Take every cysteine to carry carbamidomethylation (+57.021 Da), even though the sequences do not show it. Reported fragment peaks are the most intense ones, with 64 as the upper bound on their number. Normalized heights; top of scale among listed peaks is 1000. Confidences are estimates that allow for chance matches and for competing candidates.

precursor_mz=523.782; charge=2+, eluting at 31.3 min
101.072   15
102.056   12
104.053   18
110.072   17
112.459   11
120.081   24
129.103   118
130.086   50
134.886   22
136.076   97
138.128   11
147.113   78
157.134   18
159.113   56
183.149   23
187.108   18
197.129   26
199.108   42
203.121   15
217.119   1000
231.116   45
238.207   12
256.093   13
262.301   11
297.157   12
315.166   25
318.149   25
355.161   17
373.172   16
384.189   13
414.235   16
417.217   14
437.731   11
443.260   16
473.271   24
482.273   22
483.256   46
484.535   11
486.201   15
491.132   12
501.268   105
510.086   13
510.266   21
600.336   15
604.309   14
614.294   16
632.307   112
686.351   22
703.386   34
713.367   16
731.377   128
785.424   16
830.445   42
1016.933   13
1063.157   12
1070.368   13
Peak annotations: 217.119 y2 +PT; 315.166 b3 +KGE; 501.268 b5 +SV; 632.307 b6 +M; 731.377 b7 +V; 830.445 b8 +V; 102.056 y1-H2O; 199.108 y2-H2O; 297.157 b3-H2O; 384.189 b4-H2O; 483.256 b5-H2O; 614.294 b6-H2O; 713.367 b7-H2O; 473.271 a5; 604.309 a6; 703.386 a7; 159.113 internal SV-CO; 187.108 internal SV; 197.129 internal VP; 203.121 internal VM-CO; 231.116 internal VM; 318.149 internal SVM; 373.172 internal GESV; 417.217 internal SVMV; 104.053 imm. M
Ranked matches:
1. KGESVMVVPT | secure
PTMs: none
Elemental formula: C45H79N11O15S
Monoisotopic mass: 1045.5478 Da
Matched intensity: 71%
Cleavages seen: 5 of 9
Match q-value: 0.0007
Species: Mus musculus
Measured neutral mass: 1045.549 Da
Termini: one end was not made by the enzyme
Stretches of unproven order: K1-E3, S4-V5, P9-T10

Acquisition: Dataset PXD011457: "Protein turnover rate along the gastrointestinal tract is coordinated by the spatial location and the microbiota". The sample was prepared from Mus musculus. Sample details: treatment: germ-free. For digestion, trypsin was used. Fragmentation = HCD.